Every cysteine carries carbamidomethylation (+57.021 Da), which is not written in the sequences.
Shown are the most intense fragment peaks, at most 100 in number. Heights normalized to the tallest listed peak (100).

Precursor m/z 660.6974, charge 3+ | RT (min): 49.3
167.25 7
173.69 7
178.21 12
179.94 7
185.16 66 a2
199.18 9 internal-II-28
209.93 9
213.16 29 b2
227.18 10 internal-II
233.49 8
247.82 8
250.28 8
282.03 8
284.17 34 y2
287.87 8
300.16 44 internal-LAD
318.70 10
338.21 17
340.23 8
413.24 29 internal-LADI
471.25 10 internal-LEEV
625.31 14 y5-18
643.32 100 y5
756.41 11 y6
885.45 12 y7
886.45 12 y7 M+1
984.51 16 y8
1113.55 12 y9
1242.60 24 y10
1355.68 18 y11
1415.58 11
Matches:
1. VLADIILEEVEIPFDHK | confident
Molecular formula: C92H146N20O28; Calculated monoisotopic mass: 1979.0615 Da; Mass error: +4.5 ppm; Share of listed intensity explained: 78%; Neutral mass: 1979.070 Da; Order not shown by the fragments: V1-L2, A3-I6, P13-D15, H16-K17

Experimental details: Species of origin: Flavobacterium johnsoniae UW101. Sample conditions: strain: UW101; extract: SDS-PAGE gel bands, trypsin digest. Proteolysis: trypsin. Acquired on Orbitrap Fusion Lumos.